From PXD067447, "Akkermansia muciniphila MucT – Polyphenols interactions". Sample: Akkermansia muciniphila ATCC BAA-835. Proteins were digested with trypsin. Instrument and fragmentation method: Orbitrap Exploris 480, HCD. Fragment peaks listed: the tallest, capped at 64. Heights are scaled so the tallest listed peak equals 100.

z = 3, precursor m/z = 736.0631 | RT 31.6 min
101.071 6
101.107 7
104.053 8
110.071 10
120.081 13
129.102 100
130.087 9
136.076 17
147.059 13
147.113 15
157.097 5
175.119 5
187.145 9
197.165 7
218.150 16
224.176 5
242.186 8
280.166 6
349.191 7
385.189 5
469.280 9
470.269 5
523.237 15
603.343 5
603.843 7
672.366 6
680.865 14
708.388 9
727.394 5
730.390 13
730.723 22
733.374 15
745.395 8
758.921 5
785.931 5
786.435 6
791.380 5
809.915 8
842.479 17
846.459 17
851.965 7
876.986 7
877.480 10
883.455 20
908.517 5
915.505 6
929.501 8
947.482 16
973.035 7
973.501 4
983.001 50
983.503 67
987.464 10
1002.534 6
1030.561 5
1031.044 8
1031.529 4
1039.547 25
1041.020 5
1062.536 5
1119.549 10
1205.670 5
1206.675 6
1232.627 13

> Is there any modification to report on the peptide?
Yes, the following: propionamide on C16.

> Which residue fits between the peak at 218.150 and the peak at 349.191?
Gap of 131.041 observed, consistent with residue mass 131.040 for methionine (M).

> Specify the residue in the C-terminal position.
Lysine, K.

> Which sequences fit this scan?
KLAQFEASRLTDLPIC[+71.0371]MAK
Conf.: 90%

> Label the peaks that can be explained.
- y(1)-H2O, 129.102
- y(17)++ iso1, 983.503
- y(17)++, 983.001
- y(18)++, 1039.547
- prec-NH3+++ iso1, 730.723
- y(15)++, 883.455
- y(7), 846.459
- b(15)++, 842.479
- y(16)++, 947.482
- y(2), 218.150
- y(4), 523.237
- y(6), 733.374
- y(1), 147.113
- b(12)++, 680.865
- F immonium, 120.081
- prec-NH3+++, 730.390
- y(1)-NH3, 130.087
- y(14)++, 809.915
- b(16)++, 929.501
- M immonium, 104.053
- y(13)++, 745.395
- b(2), 242.186
- y(3), 349.191
- a(1), 101.107
- b(14)++ iso1, 786.435
- Q immonium, 101.071
- int(PIC[+71.0371]), 385.189
- b(14)++, 785.931
- b(2)-H2O, 224.176
- y(9), 1062.536

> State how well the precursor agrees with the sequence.
The m/z should be 736.0623 in theory, so the error is +1.1 ppm.

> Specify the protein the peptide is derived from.
Formate--tetrahydrofolate ligase (fhs, B2UN63), residues 472 to 490.